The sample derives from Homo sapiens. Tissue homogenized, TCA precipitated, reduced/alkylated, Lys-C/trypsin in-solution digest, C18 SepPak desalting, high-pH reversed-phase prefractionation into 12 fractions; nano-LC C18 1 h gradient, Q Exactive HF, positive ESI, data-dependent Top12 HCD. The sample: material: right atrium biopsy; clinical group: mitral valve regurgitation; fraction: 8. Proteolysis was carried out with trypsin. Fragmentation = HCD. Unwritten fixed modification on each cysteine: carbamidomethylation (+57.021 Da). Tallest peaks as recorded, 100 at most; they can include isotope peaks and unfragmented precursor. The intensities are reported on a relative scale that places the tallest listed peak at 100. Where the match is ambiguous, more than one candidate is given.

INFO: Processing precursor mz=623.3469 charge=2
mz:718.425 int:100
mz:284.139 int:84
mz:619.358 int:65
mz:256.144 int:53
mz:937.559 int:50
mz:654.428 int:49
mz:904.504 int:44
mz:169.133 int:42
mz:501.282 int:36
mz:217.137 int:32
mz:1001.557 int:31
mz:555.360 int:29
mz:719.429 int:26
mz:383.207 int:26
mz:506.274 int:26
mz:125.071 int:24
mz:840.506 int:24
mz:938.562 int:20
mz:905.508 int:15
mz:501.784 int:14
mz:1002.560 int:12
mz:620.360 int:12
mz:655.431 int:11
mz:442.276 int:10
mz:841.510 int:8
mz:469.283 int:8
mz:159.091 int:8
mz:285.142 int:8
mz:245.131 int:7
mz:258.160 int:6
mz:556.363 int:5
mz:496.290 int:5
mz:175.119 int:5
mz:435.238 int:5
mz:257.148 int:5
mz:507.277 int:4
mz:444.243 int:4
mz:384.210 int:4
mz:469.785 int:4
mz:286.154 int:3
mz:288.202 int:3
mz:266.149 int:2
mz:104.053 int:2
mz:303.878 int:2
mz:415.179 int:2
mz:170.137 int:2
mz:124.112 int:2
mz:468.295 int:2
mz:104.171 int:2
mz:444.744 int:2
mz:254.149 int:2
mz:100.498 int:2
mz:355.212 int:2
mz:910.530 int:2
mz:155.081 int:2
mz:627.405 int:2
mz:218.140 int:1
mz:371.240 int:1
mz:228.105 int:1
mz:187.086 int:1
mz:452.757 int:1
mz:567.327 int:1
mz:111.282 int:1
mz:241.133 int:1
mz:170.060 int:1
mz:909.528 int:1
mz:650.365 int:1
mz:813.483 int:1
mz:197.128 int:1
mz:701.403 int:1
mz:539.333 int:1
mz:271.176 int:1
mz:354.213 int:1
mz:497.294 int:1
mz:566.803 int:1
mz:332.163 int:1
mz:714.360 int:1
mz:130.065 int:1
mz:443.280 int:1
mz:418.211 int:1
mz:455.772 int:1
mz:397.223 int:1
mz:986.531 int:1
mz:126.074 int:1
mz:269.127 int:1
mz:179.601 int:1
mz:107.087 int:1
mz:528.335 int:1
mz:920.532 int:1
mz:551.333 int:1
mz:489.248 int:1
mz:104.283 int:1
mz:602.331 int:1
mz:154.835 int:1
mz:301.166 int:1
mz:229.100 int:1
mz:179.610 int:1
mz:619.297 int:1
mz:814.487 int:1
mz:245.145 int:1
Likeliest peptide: LMPWVLAM(+15.99)IR, almost certain
Modified residues: oxidation on M8
Precursor error: +1.5 ppm
From protein: Glutathione S-transferase theta-1 (GSTT1, P30711)
Protein positions: 231-240
Organism: Homo sapiens
Order not shown by the fragments: none
Identified fragments: 175.12 -> y1; 288.20 -> y2; 435.24 -> y3; 506.27 -> y4; 619.36 -> y5; 718.43 -> y6; 904.50 -> y7; 452.76 -> y7^2; 1001.56 -> y8; 501.28 -> y8^2; 566.80 -> y9^2; 245.13 -> b2; 271.18 -> y2-17; 371.24 -> y3-64; 418.21 -> y3-17; 442.28 -> y4-64; 489.25 -> y4-17; 555.36 -> y5-64; 602.33 -> y5-17; 654.43 -> y6-64; 701.40 -> y6-17; 840.51 -> y7-64; 444.24 -> y7-17^2; 937.56 -> y8-64; 469.28 -> y8-64^2; 217.14 -> a2; 229.10 -> int(MP); 256.14 -> int(PW-28); 258.16 -> int(WV-28); 284.14 -> int(PW); 286.15 -> int(WV); 332.16 -> int(LAM(+15.99)); 383.21 -> int(PWV); 415.18 -> int(MPW); 496.29 -> int(PWVL); 567.33 -> int(PWVLA); 714.36 -> int(PWVLAM(+15.99)); 104.05 -> Imm-M; 159.09 -> Imm-W; 218.14 -> a2+i; 257.15 -> int(PW-28)+i; 285.14 -> int(PW)+i; 384.21 -> int(PWV)+i; 443.28 -> y4-64+i; 444.74 -> y7-17^2+i; 469.79 -> y8-64^2+i; 497.29 -> int(PWVL)+i; 501.78 -> y8^2+i; 507.28 -> y4+i; 556.36 -> y5-64+i; 620.36 -> y5+i; 655.43 -> y6-64+i; 719.43 -> y6+i; 841.51 -> y7-64+i; 905.51 -> y7+i; 938.56 -> y8-64+i; 1002.56 -> y8+i